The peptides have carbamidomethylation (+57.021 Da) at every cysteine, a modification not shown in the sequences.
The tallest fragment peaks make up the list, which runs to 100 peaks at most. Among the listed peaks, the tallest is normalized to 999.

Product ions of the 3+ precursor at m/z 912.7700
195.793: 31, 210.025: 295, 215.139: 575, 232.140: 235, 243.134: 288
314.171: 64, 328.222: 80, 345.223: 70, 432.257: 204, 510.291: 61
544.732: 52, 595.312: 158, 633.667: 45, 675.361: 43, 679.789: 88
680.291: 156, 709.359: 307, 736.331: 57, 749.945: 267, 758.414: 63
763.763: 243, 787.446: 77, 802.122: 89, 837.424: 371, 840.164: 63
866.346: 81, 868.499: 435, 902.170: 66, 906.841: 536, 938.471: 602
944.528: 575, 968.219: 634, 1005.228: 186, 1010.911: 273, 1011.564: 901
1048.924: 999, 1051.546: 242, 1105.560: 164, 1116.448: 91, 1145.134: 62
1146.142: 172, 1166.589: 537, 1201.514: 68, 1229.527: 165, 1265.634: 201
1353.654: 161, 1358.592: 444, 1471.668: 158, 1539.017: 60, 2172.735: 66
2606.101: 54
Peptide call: YYMEHAASYLELVDLTQNYSIGR
Assignment confidence: 99%
Calculated mass: 2735.2901 Da | Error: -0.7 ppm | Explained intensity: 34% | Backbone bonds with an ion: 14 of 22 | Source protein: Ubiquitin carboxyl-terminal hydrolase 7 (math-33, Q7JKC3) | Protein positions: 750-772
Fragment matches:
| m/z | ion |
|---|---|
| 232.14 | y2 |
| 345.22 | y3 |
| 432.26 | y4 |
| 595.31 | y5 |
| 679.79 | b11(2+) |
| 709.36 | y6 |
| 736.33 | b12(2+) |
| 837.42 | y7 |
| 866.35 | b7 |
| 938.47 | y8 |
| 1051.55 | y9 |
| 1116.45 | b9 |
| 1166.59 | y10 |
| 1229.53 | b10 |
| 1265.63 | y11 |
| 1358.59 | b11 |
| 1471.67 | b12 |

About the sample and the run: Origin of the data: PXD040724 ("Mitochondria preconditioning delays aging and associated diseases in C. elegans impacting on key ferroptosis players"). Taxonomy: Caenorhabditis elegans. Experimental condition: material: whole worms; extract: tryptic digest of worm lysate. Digestion of the proteins employed trypsin. Instrument = Q Exactive.